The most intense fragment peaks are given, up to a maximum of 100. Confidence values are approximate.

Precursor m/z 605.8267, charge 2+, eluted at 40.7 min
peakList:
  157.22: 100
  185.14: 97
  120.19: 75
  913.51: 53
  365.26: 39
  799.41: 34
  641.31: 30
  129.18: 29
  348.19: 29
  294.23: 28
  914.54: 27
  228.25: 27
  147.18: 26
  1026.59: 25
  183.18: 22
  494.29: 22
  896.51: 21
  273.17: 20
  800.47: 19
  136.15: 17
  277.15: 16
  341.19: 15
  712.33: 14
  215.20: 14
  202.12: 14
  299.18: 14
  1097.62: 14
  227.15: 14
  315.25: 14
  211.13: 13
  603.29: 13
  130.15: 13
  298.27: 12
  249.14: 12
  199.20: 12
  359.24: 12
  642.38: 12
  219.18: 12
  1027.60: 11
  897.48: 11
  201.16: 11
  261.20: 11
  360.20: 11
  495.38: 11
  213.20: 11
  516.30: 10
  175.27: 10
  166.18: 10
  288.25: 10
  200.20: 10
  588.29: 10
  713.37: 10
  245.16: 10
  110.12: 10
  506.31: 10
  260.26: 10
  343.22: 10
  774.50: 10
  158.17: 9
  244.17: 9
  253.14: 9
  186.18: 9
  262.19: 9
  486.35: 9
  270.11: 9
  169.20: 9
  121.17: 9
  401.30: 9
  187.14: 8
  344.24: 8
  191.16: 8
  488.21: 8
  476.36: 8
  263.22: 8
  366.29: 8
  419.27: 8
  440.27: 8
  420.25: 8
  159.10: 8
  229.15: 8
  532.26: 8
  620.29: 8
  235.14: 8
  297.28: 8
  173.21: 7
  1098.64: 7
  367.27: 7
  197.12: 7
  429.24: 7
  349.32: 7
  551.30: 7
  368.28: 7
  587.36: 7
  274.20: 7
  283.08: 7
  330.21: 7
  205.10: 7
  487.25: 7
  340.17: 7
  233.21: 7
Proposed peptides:
1. LAINSAFEAFK: near certain
Mods: none
Elemental formula: C57H87N13O16
Theoretical neutral mass: 1209.6394 Da
Precursor mass error: -0.4 ppm
Protein match: Succinate-semialdehyde dehydrogenase, mitochondrial (412305, A0A7M7R8U8)
Residues whose order the peaks leave open: none
Marked peaks:
147.18,y1
294.23,y2
365.26,y3
494.29,y4
641.31,y5
712.33,y6
799.41,y7
913.51,y8
1026.59,y9
1097.62,y10
185.14,b2
298.27,b3
129.18,y1-H2O
277.15,y2-NH3
157.22,a2
120.19,immonium F
366.29,y3 iso1
642.38,y5 iso1
800.47,y7 iso1
914.54,y8 iso1
1027.60,y9 iso1
1098.64,y10 iso1

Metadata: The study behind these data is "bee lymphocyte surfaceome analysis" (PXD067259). Taxonomy: Apis mellifera. Sample details: material: hemocytes; extract: cell-surface tryptic shaving peptides. Enzymatic digestion was performed using trypsin. MS/MS on Orbitrap Exploris 240, fragmentation by HCD. Fragment m/z values are accurate only to about 0.5.